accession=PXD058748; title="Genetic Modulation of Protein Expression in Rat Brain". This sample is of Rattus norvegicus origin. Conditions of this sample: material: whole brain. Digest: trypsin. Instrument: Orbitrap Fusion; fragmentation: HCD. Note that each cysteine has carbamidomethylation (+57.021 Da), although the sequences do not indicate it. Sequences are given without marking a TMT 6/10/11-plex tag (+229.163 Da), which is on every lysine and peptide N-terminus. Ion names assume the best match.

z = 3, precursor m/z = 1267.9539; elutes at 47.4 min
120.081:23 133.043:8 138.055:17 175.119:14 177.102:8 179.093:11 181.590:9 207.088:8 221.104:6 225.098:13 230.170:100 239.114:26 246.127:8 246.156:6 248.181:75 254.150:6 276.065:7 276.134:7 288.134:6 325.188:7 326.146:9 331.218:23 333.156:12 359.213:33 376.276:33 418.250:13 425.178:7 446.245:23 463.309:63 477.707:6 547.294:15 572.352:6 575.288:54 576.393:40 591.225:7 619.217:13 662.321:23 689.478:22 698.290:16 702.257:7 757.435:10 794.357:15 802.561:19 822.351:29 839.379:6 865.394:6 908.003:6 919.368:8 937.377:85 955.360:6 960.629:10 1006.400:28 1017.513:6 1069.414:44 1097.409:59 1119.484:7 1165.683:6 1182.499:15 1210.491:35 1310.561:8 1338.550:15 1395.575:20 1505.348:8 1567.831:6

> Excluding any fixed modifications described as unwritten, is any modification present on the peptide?
Yes, the peptide has oxidation on M25.

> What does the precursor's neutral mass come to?
The calculation (m/z − 1.00728) × 3 returns 3800.840 Da.

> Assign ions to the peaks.
376.276 (y1) | 463.309 (y2) | 576.393 (y3) | 689.478 (y4) | 802.561 (y5) | 960.629 (y7) | 359.213 (b1) | 446.245 (b2) | 575.288 (b3) | 662.321 (b4) | 822.351 (b5) | 937.377 (b6) | 1097.409 (b7) | 1210.491 (b8) | 1338.550 (b9) | 1395.575 (b10) | 919.368 (b6-18) | 331.218 (a1) | 418.250 (a2) | 547.294 (a3) | 794.357 (a5) | 1069.414 (a7) | 1182.499 (a8) | 1310.561 (a9) | 207.088 (HS-18 internal) | 221.104 (TH-18 internal) | 225.098 (HS internal) | 239.114 (TH internal) | 276.065 (CD internal) | 276.134 (FQ internal) | 326.146 (THS internal) | 333.156 (QGF internal) | 120.081 (imm F) | 133.043 (imm C(cam)) | 230.170 (intact tag)

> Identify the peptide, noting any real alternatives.
ESESCDCLQGFQLTHSLGGGTGSGM[Oxidation]GTLLISK - 0.99

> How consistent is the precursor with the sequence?
The expected m/z is 1267.9548, making the error -0.7 ppm.

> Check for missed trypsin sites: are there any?
It has none.

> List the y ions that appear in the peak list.
y1, y2, y3, y4, y5 and y7.